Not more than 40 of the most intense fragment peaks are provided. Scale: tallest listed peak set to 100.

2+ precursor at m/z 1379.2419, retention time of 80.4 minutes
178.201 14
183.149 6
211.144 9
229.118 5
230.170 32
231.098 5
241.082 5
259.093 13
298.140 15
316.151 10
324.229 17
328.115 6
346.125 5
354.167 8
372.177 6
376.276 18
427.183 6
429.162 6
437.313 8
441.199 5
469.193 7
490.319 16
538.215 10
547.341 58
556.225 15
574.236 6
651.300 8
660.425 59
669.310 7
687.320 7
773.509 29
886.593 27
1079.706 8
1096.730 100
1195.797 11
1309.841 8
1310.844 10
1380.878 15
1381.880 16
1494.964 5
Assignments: 376.276 is y1 +K(tmt), 490.319 is y2 +N, 547.341 is y3 +G, 660.425 is y4 +L, 773.509 is y5 +I, 886.593 is y6 +L, 1096.730 is y8 +PI, 1195.797 is y9 +V, 1309.841 is y10 +N, 1380.878 is y11 +A, 259.093 is b2 +EE, 372.177 is b3 +L, 574.236 is b5 +DS, 687.320 is b6 +L, 1079.706 is y8-NH3, 241.082 is b2-H2O, 354.167 is b3-H2O, 469.193 is b4-H2O, 556.225 is b5-H2O, 669.310 is b6-H2O, 231.098 is a2, 183.149 is int(PI-CO), 211.144 is int(PI), 229.118 is int(LD), 298.140 is int(LDS-H2O), 316.151 is int(LDS), 324.229 is int(PIL), 328.115 is int(TDE-H2O), 346.125 is int(TDE), 437.313 is int(PILI), 230.170 is whole tag, 1310.844 is y10 iso1, 1381.880 is y11 iso1
What it could be:
- EELDSLMTDETIANVPILILGNK(tmt) | 99%
Mods: a TMT 6/10/11-plex tag on K23
Molecular formula: C118[13C]4H206N27[15N]O41S
Calculated mass: 2756.4721 Da
Explained intensity: 91%
Cleavages seen: 14 of 22
Source protein: Small COPII coat GTPase SAR1B (Sar1b, Q9CQC9)
Location: 113-135
Neutral mass: 2756.469 Da
Residues whose order the peaks leave open: D4-S5, M7-I12, P16-I17

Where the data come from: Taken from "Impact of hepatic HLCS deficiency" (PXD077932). The sample was prepared from Mus musculus. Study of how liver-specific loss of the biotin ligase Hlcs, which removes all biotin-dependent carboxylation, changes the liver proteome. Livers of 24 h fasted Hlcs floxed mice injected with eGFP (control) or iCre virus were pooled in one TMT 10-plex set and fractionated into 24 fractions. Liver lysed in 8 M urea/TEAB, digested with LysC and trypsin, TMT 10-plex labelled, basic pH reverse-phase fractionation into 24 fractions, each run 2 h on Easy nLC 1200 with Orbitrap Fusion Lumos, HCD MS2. Experimental condition: run type: fraction series; material: liver; genotype: Hlcs floxed; time: 24 h fasted; tmt mix: eGFP-injected control and iCre-injected Hlcs liver knockout; fraction: 4. For digestion, trypsin was used. These are HCD spectra acquired on Orbitrap Fusion Lumos.